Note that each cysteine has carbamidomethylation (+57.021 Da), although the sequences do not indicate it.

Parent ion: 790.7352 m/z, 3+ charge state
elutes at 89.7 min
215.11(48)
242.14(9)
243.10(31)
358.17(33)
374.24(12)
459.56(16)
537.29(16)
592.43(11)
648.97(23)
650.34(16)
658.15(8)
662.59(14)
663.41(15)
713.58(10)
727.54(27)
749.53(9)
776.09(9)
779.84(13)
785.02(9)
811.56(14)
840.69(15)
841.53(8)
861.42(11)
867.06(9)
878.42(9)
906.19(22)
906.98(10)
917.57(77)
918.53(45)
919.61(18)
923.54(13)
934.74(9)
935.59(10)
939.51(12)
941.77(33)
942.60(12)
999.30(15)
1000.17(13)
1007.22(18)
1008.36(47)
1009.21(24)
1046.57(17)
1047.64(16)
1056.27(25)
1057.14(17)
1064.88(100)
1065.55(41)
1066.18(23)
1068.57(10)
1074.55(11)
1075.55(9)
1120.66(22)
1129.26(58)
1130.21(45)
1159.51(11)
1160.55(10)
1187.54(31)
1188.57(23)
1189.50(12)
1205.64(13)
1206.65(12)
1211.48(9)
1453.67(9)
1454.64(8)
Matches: unidentified
Observed mass: 2369.184 Da

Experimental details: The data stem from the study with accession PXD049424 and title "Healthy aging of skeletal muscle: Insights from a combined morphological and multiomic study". Species of origin: Homo sapiens. Recorded for this sample: material: skeletal muscle biopsy; clinical group: healthy (no neuromuscular disorder); extract: whole tissue protein lysate, tryptic digest. Proteins were cut into peptides with trypsin. Instrument and fragmentation method: Orbitrap Fusion Lumos, HCD. Low-resolution MS/MS; allow 0.5 m/z on fragment masses.